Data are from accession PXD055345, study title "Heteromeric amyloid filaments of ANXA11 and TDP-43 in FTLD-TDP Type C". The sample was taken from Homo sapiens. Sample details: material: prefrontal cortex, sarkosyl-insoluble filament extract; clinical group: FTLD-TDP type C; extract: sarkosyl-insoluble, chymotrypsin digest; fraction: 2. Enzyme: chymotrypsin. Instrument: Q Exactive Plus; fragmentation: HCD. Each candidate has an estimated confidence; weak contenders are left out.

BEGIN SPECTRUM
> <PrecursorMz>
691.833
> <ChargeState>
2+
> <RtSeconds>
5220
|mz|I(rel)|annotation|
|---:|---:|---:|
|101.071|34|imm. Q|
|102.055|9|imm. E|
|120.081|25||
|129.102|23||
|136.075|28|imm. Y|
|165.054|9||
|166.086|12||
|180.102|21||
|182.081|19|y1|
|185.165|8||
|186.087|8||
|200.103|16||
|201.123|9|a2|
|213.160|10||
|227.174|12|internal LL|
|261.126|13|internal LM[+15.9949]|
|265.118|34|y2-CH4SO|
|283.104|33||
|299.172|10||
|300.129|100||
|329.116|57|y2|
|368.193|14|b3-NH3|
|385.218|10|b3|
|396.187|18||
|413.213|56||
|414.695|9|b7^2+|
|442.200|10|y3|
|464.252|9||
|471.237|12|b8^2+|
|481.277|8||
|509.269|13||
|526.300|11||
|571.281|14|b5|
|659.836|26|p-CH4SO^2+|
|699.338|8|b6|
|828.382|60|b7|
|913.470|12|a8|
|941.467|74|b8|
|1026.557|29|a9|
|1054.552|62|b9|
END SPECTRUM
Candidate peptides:
1. DLRADQELLM[+15.9949]Y (prob. 99%)
Molecular formula: C59H95N15O21S
Monoisotopic mass: 1381.6548 Da
Cleavages seen: 7 of 10
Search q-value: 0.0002
Taxon: Homo sapiens